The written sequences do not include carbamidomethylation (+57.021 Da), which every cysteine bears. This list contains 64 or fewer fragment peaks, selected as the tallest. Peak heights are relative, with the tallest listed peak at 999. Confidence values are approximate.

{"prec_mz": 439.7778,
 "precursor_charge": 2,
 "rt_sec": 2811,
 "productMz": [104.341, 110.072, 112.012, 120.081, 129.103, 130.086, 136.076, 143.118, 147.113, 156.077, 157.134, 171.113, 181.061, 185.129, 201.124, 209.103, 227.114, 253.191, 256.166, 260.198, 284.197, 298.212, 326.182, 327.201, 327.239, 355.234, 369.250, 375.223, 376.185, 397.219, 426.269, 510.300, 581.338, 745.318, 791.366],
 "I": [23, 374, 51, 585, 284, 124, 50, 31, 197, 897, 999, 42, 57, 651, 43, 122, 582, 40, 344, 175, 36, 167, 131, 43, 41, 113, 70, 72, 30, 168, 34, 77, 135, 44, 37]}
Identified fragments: [(156.077, "y1 +H"), (227.114, "y2 +A"), (326.182, "y3 +V"), (397.219, "y4 +A"), (510.300, "y5 +L"), (581.338, "y6 +A"), (185.129, "b2 +AL"), (298.212, "b3 +I"), (369.250, "b4 +A"), (209.103, "y2-18"), (157.134, "a2"), (143.118, "internal AV-28"), (171.113, "internal AV"), (256.166, "internal ALA"), (284.197, "internal LAV"), (355.234, "internal ALAV"), (110.072, "immonium H")]
What it could be:
#1 ALIALAVAH, 99%
Modified residues: none
Monoisotopic mass: 877.5385 Da
Mass error: +2.9 ppm
Bond coverage: 7 of 8
Protein: 4-carboxymuconolactone decarboxylase (pcaC_2, S6A8Q6)
Neutral mass: 877.541 Da
Termini: one end was not made by the enzyme

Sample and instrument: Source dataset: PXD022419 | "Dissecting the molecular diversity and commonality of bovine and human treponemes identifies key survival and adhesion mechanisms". The sample: organism: Treponema pedis; material: cell pellet. The digest was prepared with trypsin. Instrument: Q Exactive.